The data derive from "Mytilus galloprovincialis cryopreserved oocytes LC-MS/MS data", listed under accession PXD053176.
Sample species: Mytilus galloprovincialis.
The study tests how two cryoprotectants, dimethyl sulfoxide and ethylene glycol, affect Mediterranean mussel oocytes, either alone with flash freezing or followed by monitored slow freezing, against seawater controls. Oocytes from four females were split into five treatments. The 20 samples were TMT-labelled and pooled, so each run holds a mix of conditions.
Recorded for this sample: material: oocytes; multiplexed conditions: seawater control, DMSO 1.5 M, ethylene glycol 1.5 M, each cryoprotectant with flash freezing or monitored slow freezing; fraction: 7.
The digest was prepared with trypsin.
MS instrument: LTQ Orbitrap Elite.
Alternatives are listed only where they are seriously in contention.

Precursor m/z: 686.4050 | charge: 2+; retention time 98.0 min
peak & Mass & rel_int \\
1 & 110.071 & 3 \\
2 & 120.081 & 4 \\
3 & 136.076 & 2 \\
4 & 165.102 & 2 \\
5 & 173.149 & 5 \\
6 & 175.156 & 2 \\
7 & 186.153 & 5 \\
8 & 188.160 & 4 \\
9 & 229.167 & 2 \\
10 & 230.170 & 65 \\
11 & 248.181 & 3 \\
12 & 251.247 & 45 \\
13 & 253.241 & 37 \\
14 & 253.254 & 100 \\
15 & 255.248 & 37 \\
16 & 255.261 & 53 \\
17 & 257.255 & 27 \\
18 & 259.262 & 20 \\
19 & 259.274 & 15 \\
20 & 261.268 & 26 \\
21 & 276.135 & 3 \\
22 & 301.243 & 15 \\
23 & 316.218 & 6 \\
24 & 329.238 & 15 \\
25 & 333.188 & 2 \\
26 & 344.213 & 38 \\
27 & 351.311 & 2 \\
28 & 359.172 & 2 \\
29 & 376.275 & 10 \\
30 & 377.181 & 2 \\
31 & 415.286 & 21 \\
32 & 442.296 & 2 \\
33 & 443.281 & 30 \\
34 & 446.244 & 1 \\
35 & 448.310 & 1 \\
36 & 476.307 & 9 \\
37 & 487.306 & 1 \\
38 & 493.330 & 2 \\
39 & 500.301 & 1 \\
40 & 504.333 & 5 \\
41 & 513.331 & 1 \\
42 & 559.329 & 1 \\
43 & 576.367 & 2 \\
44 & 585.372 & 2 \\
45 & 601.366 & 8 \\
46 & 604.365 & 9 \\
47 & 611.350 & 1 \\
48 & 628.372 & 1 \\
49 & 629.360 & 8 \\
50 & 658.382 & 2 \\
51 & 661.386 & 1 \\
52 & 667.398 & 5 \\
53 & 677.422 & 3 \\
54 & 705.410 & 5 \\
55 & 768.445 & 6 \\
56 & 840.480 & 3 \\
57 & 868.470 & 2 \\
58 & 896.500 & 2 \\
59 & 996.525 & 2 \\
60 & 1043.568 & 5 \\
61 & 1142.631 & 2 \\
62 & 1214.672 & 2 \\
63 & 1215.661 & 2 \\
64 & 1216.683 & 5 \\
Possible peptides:
1. (tmt)-VFQTYQK(tmt) | 90%
Modifications: a TMT 6/10/11-plex tag on the N-terminus and a TMT 6/10/11-plex tag on K7
Chemical formula: C59[13C]8H104N12[15N]2O16
Monoisotopic mass: 1370.7964 Da
Backbone bonds with an ion: 6 of 6
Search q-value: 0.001
Protein: E3 SUMO-protein ligase RanBP2 (MGAL_10B086143, A0A8B6ERC0)
Order not fixed by the main ion series: none
Peak assignments:
376.275  y1 +K(tmt)
504.333  y2 +Q
667.398  y3 +Y
768.445  y4 +T
896.500  y5 +Q
1043.568  y6 +F
329.238  b1 +(tmt)-V
476.307  b2 +F
604.365  b3 +Q
705.410  b4 +T
868.470  b5 +Y
996.525  b6 +Q
487.306  y2-NH3
301.243  a1
448.310  a2
576.367  a3
677.422  a4
840.480  a5
120.081  immonium F
136.076  immonium Y
230.170  intact tag